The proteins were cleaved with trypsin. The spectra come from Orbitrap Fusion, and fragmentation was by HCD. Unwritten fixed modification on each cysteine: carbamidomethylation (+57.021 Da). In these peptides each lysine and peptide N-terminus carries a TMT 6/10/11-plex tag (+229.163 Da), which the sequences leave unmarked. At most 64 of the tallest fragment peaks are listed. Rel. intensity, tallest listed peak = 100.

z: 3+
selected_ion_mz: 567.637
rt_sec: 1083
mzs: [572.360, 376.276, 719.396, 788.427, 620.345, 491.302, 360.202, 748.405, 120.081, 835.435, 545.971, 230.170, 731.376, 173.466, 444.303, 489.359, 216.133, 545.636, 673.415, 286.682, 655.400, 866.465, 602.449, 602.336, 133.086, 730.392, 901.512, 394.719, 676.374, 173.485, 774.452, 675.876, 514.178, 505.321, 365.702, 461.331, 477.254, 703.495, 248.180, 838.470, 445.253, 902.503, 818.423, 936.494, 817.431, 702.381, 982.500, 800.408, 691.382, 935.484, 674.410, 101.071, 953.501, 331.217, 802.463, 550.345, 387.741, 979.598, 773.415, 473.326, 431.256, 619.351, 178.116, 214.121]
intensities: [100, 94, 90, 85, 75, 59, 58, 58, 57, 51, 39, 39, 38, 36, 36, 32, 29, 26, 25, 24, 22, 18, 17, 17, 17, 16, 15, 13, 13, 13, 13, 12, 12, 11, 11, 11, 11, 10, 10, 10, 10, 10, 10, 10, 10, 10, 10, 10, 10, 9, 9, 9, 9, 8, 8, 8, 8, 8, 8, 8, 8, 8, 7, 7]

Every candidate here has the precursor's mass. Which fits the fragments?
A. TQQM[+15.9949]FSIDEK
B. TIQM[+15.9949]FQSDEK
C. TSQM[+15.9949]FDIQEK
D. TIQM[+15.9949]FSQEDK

Candidate D: TIQM[+15.9949]FSQEDK. b and y ions matched: 4 for A, 10 for B, 4 for C and 12 for D.

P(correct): 0.99
Identified fragments: 572.36 = b3; 376.28 = y1; 719.40 = b4; 620.35 = y3; 491.30 = y2; 748.41 = y4; 120.08 = imm F; 835.44 = y5; 230.17 = whole tag; 731.38 = y4-NH3; 444.30 = b2; 655.40 = b4-CH4SO; 866.47 = b5; 602.34 = y3-H2O; 730.39 = y4-H2O; 365.70 = y4-H2O^2+; 838.47 = a5; 936.49 = b6-H2O iso1; 817.43 = y5-H2O; 982.50 = y6; 935.48 = b6-H2O; 101.07 = imm Q; 953.50 = b6; 331.22 = b1; 802.46 = b5-CH4SO